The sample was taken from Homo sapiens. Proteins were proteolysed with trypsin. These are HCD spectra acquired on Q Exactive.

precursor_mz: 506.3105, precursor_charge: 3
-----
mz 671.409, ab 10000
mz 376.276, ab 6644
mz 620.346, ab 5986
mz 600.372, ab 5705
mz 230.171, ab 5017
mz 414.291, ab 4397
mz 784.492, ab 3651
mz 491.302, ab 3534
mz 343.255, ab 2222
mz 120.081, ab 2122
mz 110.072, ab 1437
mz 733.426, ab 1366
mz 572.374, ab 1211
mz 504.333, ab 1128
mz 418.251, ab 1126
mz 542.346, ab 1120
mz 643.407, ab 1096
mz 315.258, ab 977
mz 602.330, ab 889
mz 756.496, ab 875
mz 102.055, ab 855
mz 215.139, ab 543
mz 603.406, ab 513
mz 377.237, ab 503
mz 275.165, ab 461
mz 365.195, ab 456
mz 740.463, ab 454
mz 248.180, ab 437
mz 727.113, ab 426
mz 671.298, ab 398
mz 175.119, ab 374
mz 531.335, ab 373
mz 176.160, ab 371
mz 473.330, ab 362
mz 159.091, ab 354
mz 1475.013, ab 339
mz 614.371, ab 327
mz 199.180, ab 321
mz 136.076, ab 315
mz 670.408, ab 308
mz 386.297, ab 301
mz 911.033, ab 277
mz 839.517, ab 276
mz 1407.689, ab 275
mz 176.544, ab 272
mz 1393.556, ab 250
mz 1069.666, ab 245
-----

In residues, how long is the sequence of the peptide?
The peptide is 9 residues long.

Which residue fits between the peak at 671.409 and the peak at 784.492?
They sit 113.083 apart, and that matches leucine or isoleucine (L/I) (residue mass 113.084).

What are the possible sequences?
{"(tmt)-LAWALIEDK(tmt)": "99%"}

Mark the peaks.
[(671.41, "b4"), (376.28, "y1"), (620.35, "y3"), (600.37, "b3"), (230.17, "tag ion"), (414.29, "b2"), (784.49, "b5"), (491.30, "y2"), (343.26, "b1"), (733.43, "y4"), (572.37, "a3"), (315.26, "a1"), (602.33, "y3-H2O"), (756.50, "a5"), (102.06, "immonium E"), (159.09, "immonium W"), (386.30, "a2")]

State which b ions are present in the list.
b1, b2, b3, b4 and b5.

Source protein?
Titin (TTN, Q8WZ42), residues 29024 to 29032.